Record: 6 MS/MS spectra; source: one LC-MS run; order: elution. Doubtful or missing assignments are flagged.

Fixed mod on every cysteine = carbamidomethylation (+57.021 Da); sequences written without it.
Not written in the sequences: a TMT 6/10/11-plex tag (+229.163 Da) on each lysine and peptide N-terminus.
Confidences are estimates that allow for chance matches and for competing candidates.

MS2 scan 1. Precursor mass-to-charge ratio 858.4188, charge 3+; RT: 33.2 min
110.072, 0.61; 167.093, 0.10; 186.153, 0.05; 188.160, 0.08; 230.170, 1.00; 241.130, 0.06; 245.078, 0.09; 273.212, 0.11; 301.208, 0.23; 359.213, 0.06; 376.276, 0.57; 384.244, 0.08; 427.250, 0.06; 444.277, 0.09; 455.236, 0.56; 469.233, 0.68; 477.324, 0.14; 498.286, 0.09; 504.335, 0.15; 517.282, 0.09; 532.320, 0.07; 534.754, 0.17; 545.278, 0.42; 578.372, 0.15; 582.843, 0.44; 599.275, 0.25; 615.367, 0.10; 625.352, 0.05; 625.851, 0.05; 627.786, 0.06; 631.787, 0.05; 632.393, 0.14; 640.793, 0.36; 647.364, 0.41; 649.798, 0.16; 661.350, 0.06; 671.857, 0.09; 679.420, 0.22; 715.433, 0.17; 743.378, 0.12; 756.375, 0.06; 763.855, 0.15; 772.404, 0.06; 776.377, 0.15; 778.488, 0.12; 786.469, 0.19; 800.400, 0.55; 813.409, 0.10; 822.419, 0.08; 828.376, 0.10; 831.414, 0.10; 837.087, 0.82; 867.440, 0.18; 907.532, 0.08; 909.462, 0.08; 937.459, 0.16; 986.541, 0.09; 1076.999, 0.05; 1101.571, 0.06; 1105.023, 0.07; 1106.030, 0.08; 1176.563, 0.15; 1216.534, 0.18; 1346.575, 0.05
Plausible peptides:
* AM[Oxidation]NYDD[Dehydrated]EVDETREVTTTK - 40%
* AM[Oxidation]NYDDEVD[Dehydrated]ETREVTTTK - 40%
* AM[Oxidation]NYDDE[Dehydrated]VDETREVTTTK - 5%
* something else - 15%
Peak assignments under the best match:
110.072, 0.61 <unknown>; 167.093, 0.10 <unknown>; 186.153, 0.05 <unknown>; 188.160, 0.08 <unknown>; 230.170, 1.00 <cleaved tag>; 241.130, 0.06 <unknown>; 245.078, 0.09 <unknown>; 273.212, 0.11 <a1>; 301.208, 0.23 <b1>; 359.213, 0.06 <unknown>; 376.276, 0.57 <y1>; 384.244, 0.08 <b2-64>; 427.250, 0.06 <unknown>; 444.277, 0.09 <unknown>; 455.236, 0.56 <unknown>; 469.233, 0.68 <unknown>; 477.324, 0.14 <y2>; 498.286, 0.09 <b3-64>; 504.335, 0.15 <unknown>; 517.282, 0.09 <unknown>; 532.320, 0.07 <y7^2>; 534.754, 0.17 <unknown>; 545.278, 0.42 <unknown>; 578.372, 0.15 <y3>; 582.843, 0.44 <y8^2>; 599.275, 0.25 <unknown>; 615.367, 0.10 <unknown>; 625.352, 0.05 <unknown>; 625.851, 0.05 <unknown>; 627.786, 0.06 <unknown>; 631.787, 0.05 <unknown>; 632.393, 0.14 <unknown>; 640.793, 0.36 <unknown>; 647.364, 0.41 <y9^2>; 649.798, 0.16 <unknown>; 661.350, 0.06 <b4-64>; 671.857, 0.09 <unknown>; 679.420, 0.22 <y4>; 715.433, 0.17 <unknown>; 743.378, 0.12 <unknown>; 756.375, 0.06 <unknown>; 763.855, 0.15 <unknown>; 772.404, 0.06 <unknown>; 776.377, 0.15 <b5-64>; 778.488, 0.12 <y5>; 786.469, 0.19 <unknown>; 800.400, 0.55 <unknown>; 813.409, 0.10 <unknown>; 822.419, 0.08 <unknown>; 828.376, 0.10 <unknown>; 831.414, 0.10 <unknown>; 837.087, 0.82 <precursor-64^3>; 867.440, 0.18 <y13^2>; 907.532, 0.08 <y6>; 909.462, 0.08 <unknown>; 937.459, 0.16 <unknown>; 986.541, 0.09 <unknown>; 1076.999, 0.05 <unknown>; 1101.571, 0.06 <unknown>; 1105.023, 0.07 <unknown>; 1106.030, 0.08 <unknown>; 1176.563, 0.15 <unknown>; 1216.534, 0.18 <b9-64>; 1346.575, 0.05 <unknown>

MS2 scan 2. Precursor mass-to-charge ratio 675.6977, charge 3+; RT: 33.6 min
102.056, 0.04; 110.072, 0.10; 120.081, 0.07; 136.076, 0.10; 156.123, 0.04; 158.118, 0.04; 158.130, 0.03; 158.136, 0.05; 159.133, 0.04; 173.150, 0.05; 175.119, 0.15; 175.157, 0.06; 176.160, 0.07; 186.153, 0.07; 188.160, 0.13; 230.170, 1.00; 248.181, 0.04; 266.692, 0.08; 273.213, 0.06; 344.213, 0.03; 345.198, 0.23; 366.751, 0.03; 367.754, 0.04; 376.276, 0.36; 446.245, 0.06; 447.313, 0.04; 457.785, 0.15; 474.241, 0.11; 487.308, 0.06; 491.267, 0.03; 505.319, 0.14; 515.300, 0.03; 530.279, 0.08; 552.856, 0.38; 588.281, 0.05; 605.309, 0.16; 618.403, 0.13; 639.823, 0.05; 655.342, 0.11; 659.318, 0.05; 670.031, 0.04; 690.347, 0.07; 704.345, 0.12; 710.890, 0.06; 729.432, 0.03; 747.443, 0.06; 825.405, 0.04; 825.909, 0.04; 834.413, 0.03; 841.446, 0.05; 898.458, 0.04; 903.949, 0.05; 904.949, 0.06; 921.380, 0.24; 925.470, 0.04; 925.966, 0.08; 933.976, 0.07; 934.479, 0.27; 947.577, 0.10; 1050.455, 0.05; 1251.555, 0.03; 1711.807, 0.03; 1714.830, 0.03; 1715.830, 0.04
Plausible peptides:
* DENW[Dioxidation]DKEIEK - 90%
Elemental formula: C80[13C]12H144N17[15N]3O30
Monoisotopic mass: 2024.0671 Da
Order not fixed by the main ion series: W4-D5
Peak assignments:
102.056, 0.04 <immonium E>; 110.072, 0.10 <unknown>; 120.081, 0.07 <unknown>; 136.076, 0.10 <unknown>; 156.123, 0.04 <unknown>; 158.118, 0.04 <unknown>; 158.130, 0.03 <unknown>; 158.136, 0.05 <unknown>; 159.133, 0.04 <unknown>; 173.150, 0.05 <unknown>; 175.119, 0.15 <unknown>; 175.157, 0.06 <unknown>; 176.160, 0.07 <unknown>; 186.153, 0.07 <unknown>; 188.160, 0.13 <unknown>; 230.170, 1.00 <cleaved tag>; 248.181, 0.04 <unknown>; 266.692, 0.08 <unknown>; 273.213, 0.06 <unknown>; 344.213, 0.03 <unknown>; 345.198, 0.23 <b1>; 366.751, 0.03 <unknown>; 367.754, 0.04 <unknown>; 376.276, 0.36 <y1>; 446.245, 0.06 <a2>; 447.313, 0.04 <unknown>; 457.785, 0.15 <unknown>; 474.241, 0.11 <b2>; 487.308, 0.06 <y2-18>; 491.267, 0.03 <unknown>; 505.319, 0.14 <y2>; 515.300, 0.03 <unknown>; 530.279, 0.08 <unknown>; 552.856, 0.38 <y5^2>; 588.281, 0.05 <b3>; 605.309, 0.16 <unknown>; 618.403, 0.13 <y3>; 639.823, 0.05 <b6^2>; 655.342, 0.11 <unknown>; 659.318, 0.05 <unknown>; 670.031, 0.04 <unknown>; 690.347, 0.07 <unknown>; 704.345, 0.12 <b7^2>; 710.890, 0.06 <y7-17^2>; 729.432, 0.03 <y4-18>; 747.443, 0.06 <y4>; 825.405, 0.04 <b9^2>; 825.909, 0.04 <b9^2+i>; 834.413, 0.03 <unknown>; 841.446, 0.05 <unknown>; 898.458, 0.04 <unknown>; 903.949, 0.05 <unknown>; 904.949, 0.06 <unknown>; 921.380, 0.24 <b5>; 925.470, 0.04 <unknown>; 925.966, 0.08 <unknown>; 933.976, 0.07 <unknown>; 934.479, 0.27 <unknown>; 947.577, 0.10 <unknown>; 1050.455, 0.05 <unknown>; 1251.555, 0.03 <unknown>; 1711.807, 0.03 <unknown>; 1714.830, 0.03 <unknown>; 1715.830, 0.04 <unknown>

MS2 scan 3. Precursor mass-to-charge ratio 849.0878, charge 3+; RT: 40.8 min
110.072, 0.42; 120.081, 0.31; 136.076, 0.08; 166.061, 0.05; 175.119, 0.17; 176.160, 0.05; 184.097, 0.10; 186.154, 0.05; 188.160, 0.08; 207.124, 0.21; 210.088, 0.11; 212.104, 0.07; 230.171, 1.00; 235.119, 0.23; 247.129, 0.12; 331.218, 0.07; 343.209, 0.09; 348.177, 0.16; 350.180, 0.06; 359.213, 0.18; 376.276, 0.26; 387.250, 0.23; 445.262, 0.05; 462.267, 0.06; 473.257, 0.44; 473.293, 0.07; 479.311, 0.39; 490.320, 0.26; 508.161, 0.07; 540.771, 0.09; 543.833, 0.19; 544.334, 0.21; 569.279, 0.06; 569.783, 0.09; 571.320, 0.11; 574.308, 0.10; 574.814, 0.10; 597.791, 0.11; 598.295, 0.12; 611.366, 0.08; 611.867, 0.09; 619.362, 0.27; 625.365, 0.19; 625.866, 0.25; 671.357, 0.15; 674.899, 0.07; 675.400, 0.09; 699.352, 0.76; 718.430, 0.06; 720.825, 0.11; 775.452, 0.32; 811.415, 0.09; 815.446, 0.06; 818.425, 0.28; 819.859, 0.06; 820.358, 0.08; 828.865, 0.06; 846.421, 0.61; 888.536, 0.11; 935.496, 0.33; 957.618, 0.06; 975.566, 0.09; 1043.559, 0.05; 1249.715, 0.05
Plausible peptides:
* ENPEFPHGGMDESLGVENK selected as M+1 - 99%
Elemental formula: C104[13C]8H172N26[15N]2O37S
Monoisotopic mass: 2543.2368 Da
Order not fixed by the main ion series: P3-E4, P6-H7, M10-D11
Peak assignments:
110.072, 0.42 <immonium H>; 120.081, 0.31 <immonium F>; 136.076, 0.08 <unknown>; 166.061, 0.05 <unknown>; 175.119, 0.17 <unknown>; 176.160, 0.05 <unknown>; 184.097, 0.10 <unknown>; 186.154, 0.05 <unknown>; 188.160, 0.08 <unknown>; 207.124, 0.21 <internal PH-28>; 210.088, 0.11 <unknown>; 212.104, 0.07 <internal NP>; 230.171, 1.00 <cleaved tag>; 235.119, 0.23 <internal PH>; 247.129, 0.12 <unknown>; 331.218, 0.07 <a1>; 343.209, 0.09 <unknown>; 348.177, 0.16 <unknown>; 350.180, 0.06 <unknown>; 359.213, 0.18 <b1>; 376.276, 0.26 <y1>; 387.250, 0.23 <unknown>; 445.262, 0.05 <a2>; 462.267, 0.06 <unknown>; 473.257, 0.44 <b2>; 473.293, 0.07 <y2-17>; 479.311, 0.39 <unknown>; 490.320, 0.26 <y2>; 508.161, 0.07 <unknown>; 540.771, 0.09 <b7^2>; 543.833, 0.19 <unknown>; 544.334, 0.21 <unknown>; 569.279, 0.06 <b8^2>; 569.783, 0.09 <b8^2+i>; 571.320, 0.11 <unknown>; 574.308, 0.10 <unknown>; 574.814, 0.10 <unknown>; 597.791, 0.11 <b9^2>; 598.295, 0.12 <b9^2+i>; 611.366, 0.08 <unknown>; 611.867, 0.09 <unknown>; 619.362, 0.27 <y3>; 625.365, 0.19 <unknown>; 625.866, 0.25 <unknown>; 671.357, 0.15 <a4>; 674.899, 0.07 <unknown>; 675.400, 0.09 <unknown>; 699.352, 0.76 <b4>; 718.430, 0.06 <y4>; 720.825, 0.11 <b11^2>; 775.452, 0.32 <y5>; 811.415, 0.09 <unknown>; 815.446, 0.06 <unknown>; 818.425, 0.28 <a5>; 819.859, 0.06 <b13-18^2>; 820.358, 0.08 <b13-18^2+i>; 828.865, 0.06 <b13^2>; 846.421, 0.61 <b5>; 888.536, 0.11 <y6>; 935.496, 0.33 <unknown>; 957.618, 0.06 <unknown>; 975.566, 0.09 <y7>; 1043.559, 0.05 <unknown>; 1249.715, 0.05 <unknown>

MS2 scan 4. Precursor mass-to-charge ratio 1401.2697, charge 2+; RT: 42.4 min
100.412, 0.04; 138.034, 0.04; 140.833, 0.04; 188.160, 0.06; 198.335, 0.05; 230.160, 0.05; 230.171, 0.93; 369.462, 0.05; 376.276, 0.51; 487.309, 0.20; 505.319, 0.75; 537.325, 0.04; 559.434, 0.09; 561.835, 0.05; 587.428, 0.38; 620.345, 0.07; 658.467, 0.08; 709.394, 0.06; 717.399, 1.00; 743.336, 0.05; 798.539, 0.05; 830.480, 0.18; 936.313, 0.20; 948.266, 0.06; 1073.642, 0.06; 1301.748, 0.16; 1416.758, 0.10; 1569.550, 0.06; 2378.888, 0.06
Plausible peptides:
* KAGTQELDDQIQANLPDEK selected as M+1 - 95%
Elemental formula: C112[13C]12H205N28[15N]3O41
Monoisotopic mass: 2799.5223 Da
Order not fixed by the main ion series: G3-E6, L7-D8, D9-N14
Peak assignments:
100.412, 0.04 <unknown>; 138.034, 0.04 <unknown>; 140.833, 0.04 <unknown>; 188.160, 0.06 <unknown>; 198.335, 0.05 <unknown>; 230.160, 0.05 <unknown>; 230.171, 0.93 <cleaved tag>; 369.462, 0.05 <unknown>; 376.276, 0.51 <y1>; 487.309, 0.20 <y2-18>; 505.319, 0.75 <y2>; 537.325, 0.04 <unknown>; 559.434, 0.09 <a1>; 561.835, 0.05 <unknown>; 587.428, 0.38 <b1>; 620.345, 0.07 <y3>; 658.467, 0.08 <b2>; 709.394, 0.06 <unknown>; 717.399, 1.00 <y4>; 743.336, 0.05 <unknown>; 798.539, 0.05 <unknown>; 830.480, 0.18 <y5>; 936.313, 0.20 <unknown>; 948.266, 0.06 <unknown>; 1073.642, 0.06 <b6>; 1301.748, 0.16 <b8>; 1416.758, 0.10 <unknown>; 1569.550, 0.06 <unknown>; 2378.888, 0.06 <unknown>

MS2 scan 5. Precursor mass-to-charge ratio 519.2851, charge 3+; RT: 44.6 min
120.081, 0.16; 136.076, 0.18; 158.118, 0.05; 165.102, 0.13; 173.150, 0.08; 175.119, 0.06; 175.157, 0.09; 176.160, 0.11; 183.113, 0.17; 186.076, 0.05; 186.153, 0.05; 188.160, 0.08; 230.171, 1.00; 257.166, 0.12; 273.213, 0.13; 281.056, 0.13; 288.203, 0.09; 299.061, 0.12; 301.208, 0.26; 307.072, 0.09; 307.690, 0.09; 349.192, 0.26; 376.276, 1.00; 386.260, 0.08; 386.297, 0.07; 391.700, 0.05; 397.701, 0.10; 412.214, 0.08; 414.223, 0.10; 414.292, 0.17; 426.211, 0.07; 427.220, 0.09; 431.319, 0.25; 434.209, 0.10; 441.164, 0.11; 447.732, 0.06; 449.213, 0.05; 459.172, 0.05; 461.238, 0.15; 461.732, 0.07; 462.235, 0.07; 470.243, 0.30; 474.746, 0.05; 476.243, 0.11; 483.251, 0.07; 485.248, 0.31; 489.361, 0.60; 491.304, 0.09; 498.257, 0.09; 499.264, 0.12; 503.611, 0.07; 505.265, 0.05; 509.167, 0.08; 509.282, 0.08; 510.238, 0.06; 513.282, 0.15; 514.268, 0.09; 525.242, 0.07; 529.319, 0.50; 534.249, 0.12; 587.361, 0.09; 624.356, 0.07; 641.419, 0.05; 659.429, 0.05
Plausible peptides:
* AIDINSADIK with a calcium ion in place of two protons (+37.947 Da) (unlocalised) - 90%
Peak assignments:
120.081, 0.16 <unknown>; 136.076, 0.18 <unknown>; 158.118, 0.05 <unknown>; 165.102, 0.13 <unknown>; 173.150, 0.08 <unknown>; 175.119, 0.06 <unknown>; 175.157, 0.09 <unknown>; 176.160, 0.11 <unknown>; 183.113, 0.17 <unknown>; 186.076, 0.05 <unknown>; 186.153, 0.05 <unknown>; 188.160, 0.08 <unknown>; 230.171, 1.00 <cleaved tag>; 257.166, 0.12 <unknown>; 273.213, 0.13 <a1>; 281.056, 0.13 <unknown>; 288.203, 0.09 <unknown>; 299.061, 0.12 <unknown>; 301.208, 0.26 <b1>; 307.072, 0.09 <unknown>; 307.690, 0.09 <unknown>; 349.192, 0.26 <unknown>; 376.276, 1.00 <y1>; 386.260, 0.08 <unknown>; 386.297, 0.07 <a2>; 391.700, 0.05 <y5-18^2>; 397.701, 0.10 <unknown>; 412.214, 0.08 <unknown>; 414.223, 0.10 <unknown>; 414.292, 0.17 <b2>; 426.211, 0.07 <unknown>; 427.220, 0.09 <unknown>; 431.319, 0.25 <unknown>; 434.209, 0.10 <unknown>; 441.164, 0.11 <unknown>; 447.732, 0.06 <unknown>; 449.213, 0.05 <y6-17^2>; 459.172, 0.05 <unknown>; 461.238, 0.15 <unknown>; 461.732, 0.07 <unknown>; 462.235, 0.07 <unknown>; 470.243, 0.30 <unknown>; 474.746, 0.05 <unknown>; 476.243, 0.11 <unknown>; 483.251, 0.07 <unknown>; 485.248, 0.31 <unknown>; 489.361, 0.60 <y2>; 491.304, 0.09 <unknown>; 498.257, 0.09 <unknown>; 499.264, 0.12 <unknown>; 503.611, 0.07 <unknown>; 505.265, 0.05 <y7-18^2>; 509.167, 0.08 <unknown>; 509.282, 0.08 <unknown>; 510.238, 0.06 <unknown>; 513.282, 0.15 <precursor-18^3>; 514.268, 0.09 <y7^2>; 525.242, 0.07 <unknown>; 529.319, 0.50 <b3>; 534.249, 0.12 <unknown>; 587.361, 0.09 <unknown>; 624.356, 0.07 <unknown>; 641.419, 0.05 <unknown>; 659.429, 0.05 <unknown>

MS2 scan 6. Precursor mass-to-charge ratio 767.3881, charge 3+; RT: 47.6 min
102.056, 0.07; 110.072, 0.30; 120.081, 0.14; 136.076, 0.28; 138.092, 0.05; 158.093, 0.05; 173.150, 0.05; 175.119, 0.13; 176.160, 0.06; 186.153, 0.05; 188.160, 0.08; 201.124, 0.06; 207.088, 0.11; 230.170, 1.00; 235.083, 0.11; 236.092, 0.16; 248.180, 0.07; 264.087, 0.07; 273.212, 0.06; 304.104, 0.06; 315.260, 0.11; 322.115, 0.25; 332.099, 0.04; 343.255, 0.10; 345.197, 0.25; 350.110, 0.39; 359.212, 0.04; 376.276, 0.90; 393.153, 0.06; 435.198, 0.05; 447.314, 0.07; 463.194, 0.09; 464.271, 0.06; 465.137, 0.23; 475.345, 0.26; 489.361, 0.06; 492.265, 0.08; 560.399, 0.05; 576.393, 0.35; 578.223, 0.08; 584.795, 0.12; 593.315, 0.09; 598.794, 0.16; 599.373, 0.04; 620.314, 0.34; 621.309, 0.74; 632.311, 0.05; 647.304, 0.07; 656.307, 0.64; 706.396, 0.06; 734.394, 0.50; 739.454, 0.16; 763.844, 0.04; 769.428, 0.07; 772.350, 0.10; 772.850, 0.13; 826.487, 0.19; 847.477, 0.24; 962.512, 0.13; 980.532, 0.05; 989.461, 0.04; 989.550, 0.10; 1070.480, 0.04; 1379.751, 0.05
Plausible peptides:
* DFEIIDN[Ammonia-loss]HDYSYTVK - 75%
* something else - 25%
Peak assignments:
102.056, 0.07 <immonium E>; 110.072, 0.30 <immonium H>; 120.081, 0.14 <immonium F>; 136.076, 0.28 <immonium Y>; 138.092, 0.05 <unknown>; 158.093, 0.05 <unknown>; 173.150, 0.05 <unknown>; 175.119, 0.13 <unknown>; 176.160, 0.06 <unknown>; 186.153, 0.05 <unknown>; 188.160, 0.08 <unknown>; 201.124, 0.06 <internal TV>; 207.088, 0.11 <internal N[Ammonia-loss]H-28>; 230.170, 1.00 <cleaved tag>; 235.083, 0.11 <internal N[Ammonia-loss]H>; 236.092, 0.16 <unknown>; 248.180, 0.07 <unknown>; 264.087, 0.07 <unknown>; 273.212, 0.06 <unknown>; 304.104, 0.06 <unknown>; 315.260, 0.11 <unknown>; 322.115, 0.25 <unknown>; 332.099, 0.04 <unknown>; 343.255, 0.10 <unknown>; 345.197, 0.25 <b1>; 350.110, 0.39 <internal DN[Ammonia-loss]H>; 359.212, 0.04 <unknown>; 376.276, 0.90 <y1>; 393.153, 0.06 <unknown>; 435.198, 0.05 <unknown>; 447.314, 0.07 <unknown>; 463.194, 0.09 <internal IDN[Ammonia-loss]H>; 464.271, 0.06 <a2>; 465.137, 0.23 <internal DN[Ammonia-loss]HD>; 475.345, 0.26 <y2>; 489.361, 0.06 <unknown>; 492.265, 0.08 <b2>; 560.399, 0.05 <unknown>; 576.393, 0.35 <y3>; 578.223, 0.08 <unknown>; 584.795, 0.12 <unknown>; 593.315, 0.09 <a3>; 598.794, 0.16 <b8^2>; 599.373, 0.04 <unknown>; 620.314, 0.34 <unknown>; 621.309, 0.74 <b3>; 632.311, 0.05 <unknown>; 647.304, 0.07 <b9-18^2>; 656.307, 0.64 <b9^2>; 706.396, 0.06 <a4>; 734.394, 0.50 <b4>; 739.454, 0.16 <y4>; 763.844, 0.04 <unknown>; 769.428, 0.07 <unknown>; 772.350, 0.10 <b11-18^2>; 772.850, 0.13 <b11-18^2+i>; 826.487, 0.19 <y5>; 847.477, 0.24 <b5>; 962.512, 0.13 <b6>; 980.532, 0.05 <unknown>; 989.461, 0.04 <unknown>; 989.550, 0.10 <y6>; 1070.480, 0.04 <unknown>; 1379.751, 0.05 <unknown>

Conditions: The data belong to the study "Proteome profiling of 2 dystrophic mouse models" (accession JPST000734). The material is from Mus musculus. Conditions of this sample: strain: C57BL/6 background; material: tibialis anterior muscle; health: mixed: healthy and Duchenne muscular dystrophy models; multiplexed genotypes: wild type, mdx, mdx52 (3 mice each); fraction: IEF fraction 29. The sample was digested using trypsin. The measurements used Q Exactive as the mass spectrometer and HCD for fragmentation.